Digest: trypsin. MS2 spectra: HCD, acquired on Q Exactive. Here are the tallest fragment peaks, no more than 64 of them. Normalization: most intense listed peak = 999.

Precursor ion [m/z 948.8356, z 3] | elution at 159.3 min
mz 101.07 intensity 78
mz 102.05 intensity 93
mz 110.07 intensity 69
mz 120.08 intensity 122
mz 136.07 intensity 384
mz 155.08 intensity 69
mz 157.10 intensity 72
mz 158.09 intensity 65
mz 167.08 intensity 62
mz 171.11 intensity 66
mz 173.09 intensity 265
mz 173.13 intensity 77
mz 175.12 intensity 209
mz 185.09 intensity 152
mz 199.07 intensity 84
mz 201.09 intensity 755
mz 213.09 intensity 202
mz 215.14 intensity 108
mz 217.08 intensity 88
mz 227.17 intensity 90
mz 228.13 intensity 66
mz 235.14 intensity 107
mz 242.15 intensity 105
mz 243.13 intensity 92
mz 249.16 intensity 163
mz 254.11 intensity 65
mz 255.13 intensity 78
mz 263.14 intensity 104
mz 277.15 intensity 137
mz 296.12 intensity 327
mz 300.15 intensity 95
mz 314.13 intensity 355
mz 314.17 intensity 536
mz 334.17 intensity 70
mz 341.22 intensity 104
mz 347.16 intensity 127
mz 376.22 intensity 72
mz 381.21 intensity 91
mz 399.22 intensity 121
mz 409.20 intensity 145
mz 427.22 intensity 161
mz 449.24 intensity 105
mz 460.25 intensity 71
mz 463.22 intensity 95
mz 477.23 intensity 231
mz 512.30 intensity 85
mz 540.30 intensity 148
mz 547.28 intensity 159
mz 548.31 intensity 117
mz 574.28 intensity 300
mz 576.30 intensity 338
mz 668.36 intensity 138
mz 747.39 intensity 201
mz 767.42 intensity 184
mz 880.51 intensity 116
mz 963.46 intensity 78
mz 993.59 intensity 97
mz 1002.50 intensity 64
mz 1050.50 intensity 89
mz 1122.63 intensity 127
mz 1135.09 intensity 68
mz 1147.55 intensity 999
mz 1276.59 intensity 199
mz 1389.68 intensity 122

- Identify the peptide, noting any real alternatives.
  AEIYVPDTIIQVLLEPSSESISLGDR
How sure: almost certain, 99%

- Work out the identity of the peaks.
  {"101.07": "Q immonium", "102.05": "E immonium", "136.07": "Y immonium", "157.10": "internal PS-CO", "158.09": "y1-NH3", "167.08": "internal PS-H2O", "171.11": "internal LG", "173.09": "a2", "175.12": "y1", "185.09": "internal PS", "199.07": "internal DT-H2O", "201.09": "b2", "213.09": "internal PD", "215.14": "internal TI", "217.08": "internal DT", "227.17": "internal II", "228.13": "internal QV", "235.14": "internal YV-CO", "242.15": "internal IQ", "243.13": "internal EI", "249.16": "internal IY-CO", "263.14": "internal YV", "277.15": "internal IY", "296.12": "internal PDT-H2O", "314.13": "internal PDT", "314.17": "b3", "341.22": "internal IQV", "347.16": "y3", "376.22": "internal IYV", "427.22": "internal PDTI", "449.24": "a4", "460.25": "y4", "477.23": "b4", "540.30": "internal PDTII", "547.28": "y5", "548.31": "a5", "574.28": "y11²⁺", "576.30": "b5", "668.36": "internal PDTIIQ", "747.39": "y7", "963.46": "y9", "1002.50": "b9", "1050.50": "y10", "1135.09": "y21²⁺", "1147.55": "y11", "1276.59": "y12", "1389.68": "y13"}

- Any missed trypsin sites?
  Count: 0.

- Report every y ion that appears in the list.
  y1, y3, y4, y5, y7, y9, y10, y11, y12, y13 and y21.

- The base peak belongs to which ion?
  The ion at m/z 1147.55 is y11, corresponding to the last 11 residues (PSSESISLGDR), charge 1+.